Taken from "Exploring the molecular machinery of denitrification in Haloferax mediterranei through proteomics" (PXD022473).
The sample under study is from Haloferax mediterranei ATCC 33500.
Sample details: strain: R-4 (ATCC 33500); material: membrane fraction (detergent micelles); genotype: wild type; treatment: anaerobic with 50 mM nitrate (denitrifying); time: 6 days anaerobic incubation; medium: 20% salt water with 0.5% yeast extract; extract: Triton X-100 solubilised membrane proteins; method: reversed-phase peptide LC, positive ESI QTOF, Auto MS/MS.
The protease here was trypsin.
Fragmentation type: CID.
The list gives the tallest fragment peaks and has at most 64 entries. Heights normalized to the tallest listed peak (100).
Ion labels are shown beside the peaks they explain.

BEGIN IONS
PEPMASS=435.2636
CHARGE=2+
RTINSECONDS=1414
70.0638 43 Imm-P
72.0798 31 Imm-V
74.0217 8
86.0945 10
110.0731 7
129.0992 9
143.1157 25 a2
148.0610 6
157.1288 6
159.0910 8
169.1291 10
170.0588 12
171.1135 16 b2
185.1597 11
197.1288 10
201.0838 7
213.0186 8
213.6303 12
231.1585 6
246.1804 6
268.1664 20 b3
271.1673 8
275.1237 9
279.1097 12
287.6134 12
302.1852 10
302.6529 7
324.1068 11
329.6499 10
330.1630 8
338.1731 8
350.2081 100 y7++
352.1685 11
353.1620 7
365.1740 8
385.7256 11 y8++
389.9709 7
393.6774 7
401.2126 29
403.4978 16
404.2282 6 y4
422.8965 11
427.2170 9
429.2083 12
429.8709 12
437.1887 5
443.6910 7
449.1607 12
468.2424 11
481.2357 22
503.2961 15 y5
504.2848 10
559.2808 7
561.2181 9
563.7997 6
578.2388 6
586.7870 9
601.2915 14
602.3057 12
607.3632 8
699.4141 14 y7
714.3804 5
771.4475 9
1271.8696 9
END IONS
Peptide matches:
#1 VAPVVASAR | 98%
Mods: none; Precursor mass error: -0.5 ppm; Share of listed intensity explained: 35%; Protein: Uncharacterized protein (HFX_5240, I3RA12); Residues: 118-126; Order not shown by the fragments: A6-R9